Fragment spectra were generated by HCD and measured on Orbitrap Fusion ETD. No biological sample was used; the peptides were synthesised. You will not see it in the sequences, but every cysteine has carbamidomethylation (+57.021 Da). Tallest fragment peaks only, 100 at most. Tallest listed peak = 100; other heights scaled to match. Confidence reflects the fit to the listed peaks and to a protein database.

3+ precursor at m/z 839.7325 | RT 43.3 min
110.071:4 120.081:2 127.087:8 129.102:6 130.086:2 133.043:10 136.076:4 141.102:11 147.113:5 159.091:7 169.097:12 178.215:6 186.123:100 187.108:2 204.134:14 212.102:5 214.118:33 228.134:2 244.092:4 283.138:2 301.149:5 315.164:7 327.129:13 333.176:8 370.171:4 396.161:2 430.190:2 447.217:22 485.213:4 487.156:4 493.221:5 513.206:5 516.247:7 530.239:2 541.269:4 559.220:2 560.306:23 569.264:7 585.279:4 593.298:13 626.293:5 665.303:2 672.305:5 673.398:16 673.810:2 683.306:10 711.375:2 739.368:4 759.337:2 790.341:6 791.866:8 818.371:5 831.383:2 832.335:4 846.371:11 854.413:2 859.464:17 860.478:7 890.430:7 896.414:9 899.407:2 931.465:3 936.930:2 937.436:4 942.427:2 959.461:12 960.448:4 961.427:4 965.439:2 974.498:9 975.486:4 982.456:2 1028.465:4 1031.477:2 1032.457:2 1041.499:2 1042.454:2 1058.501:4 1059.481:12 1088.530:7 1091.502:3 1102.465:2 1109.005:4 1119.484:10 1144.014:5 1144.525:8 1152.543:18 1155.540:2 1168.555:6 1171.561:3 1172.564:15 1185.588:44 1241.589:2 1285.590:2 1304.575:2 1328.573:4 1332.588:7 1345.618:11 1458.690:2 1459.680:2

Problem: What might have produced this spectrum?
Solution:
#1 NVSSLSGHNYLCPNDWLLNEGK (confidence 99%)

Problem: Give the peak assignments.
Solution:
186.123,a2
1185.588,y10
214.118,b2
560.306,y5
447.217,y4
1152.543,y20^2
859.464,y7
673.398,y6
1172.564,b11
204.134,y2
327.129,int(PND)
593.298,y10^2
1059.481,b10
1345.618,y11
133.043,imm(C(cam))
974.498,y8
896.414,b9
1144.525,y20-NH3^2 iso1
333.176,y3
159.091,imm(W)
315.164,y3-H2O
1088.530,y9
1332.588,b12
860.478,y7 iso1
1168.555,y10-NH3
129.102,y1-H2O
147.113,y1
1144.014,y20-NH3^2
513.206,int(PNDW)
626.293,int(PNDWL)
212.102,int(PN)
301.149,b3
975.486,y8 iso1
1328.573,y11-NH3
1109.005,y19^2
136.076,imm(Y)
244.092,int(NE)
110.071,imm(H)
739.368,int(PNDWLL)
370.171,b4-H2O
487.156,int(CPND)
937.436,y15^2 iso1
485.213,int(LCPN)
965.439,y16^2
1042.454,b10-NH3
228.134,int(LN)
430.190,y4-NH3
1459.680,y12 iso1
187.108,y2-NH3
396.161,int(SGHN)
130.086,y1-NH3
1458.690,y12
283.138,b3-H2O
1155.540,b11-NH3
936.930,y15^2
1031.477,a10
530.239,b10^2

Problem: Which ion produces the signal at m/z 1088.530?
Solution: m/z: 1088.530 | Ion: y9 | Description: the last 9 residues (NDWLLNEGK), charge 1+

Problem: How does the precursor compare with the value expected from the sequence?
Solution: That is an error of +0.1 ppm, since the calculated m/z is 839.7324.